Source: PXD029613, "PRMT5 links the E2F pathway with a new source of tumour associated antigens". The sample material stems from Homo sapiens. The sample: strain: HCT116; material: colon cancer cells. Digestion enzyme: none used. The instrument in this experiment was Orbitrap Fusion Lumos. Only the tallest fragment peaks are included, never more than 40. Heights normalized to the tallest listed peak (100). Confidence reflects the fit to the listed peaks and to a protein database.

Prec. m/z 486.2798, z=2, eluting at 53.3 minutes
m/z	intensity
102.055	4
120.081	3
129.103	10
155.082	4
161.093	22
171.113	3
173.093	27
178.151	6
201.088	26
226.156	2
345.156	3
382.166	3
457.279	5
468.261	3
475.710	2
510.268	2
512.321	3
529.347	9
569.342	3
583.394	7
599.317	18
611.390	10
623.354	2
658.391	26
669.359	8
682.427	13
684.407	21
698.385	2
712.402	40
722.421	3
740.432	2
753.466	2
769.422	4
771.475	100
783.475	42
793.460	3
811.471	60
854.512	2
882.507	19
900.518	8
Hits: {"AELERIQI": "fairly confident", "AEELRVALA": "doubtful"}
The fragments do not clearly separate these candidates.
Modified residues: none; Calculated mass: 970.5447 Da; Mass error: +0.3 ppm; Explained intensity: 57%; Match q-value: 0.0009; Protein match: Testican-2 (SPOCK2, Q92563); Position in protein: 315-322; Stretches of unproven order: Q7-I8
Annotation (top candidate):
102.055	immonium E
173.093	a2
201.088	b2
512.321	y4-NH3
529.347	y4
599.317	b5
658.391	y5
684.407	a6
712.402	b6
753.466	y6-H2O
771.475	y6
882.507	y7-H2O
900.518	y7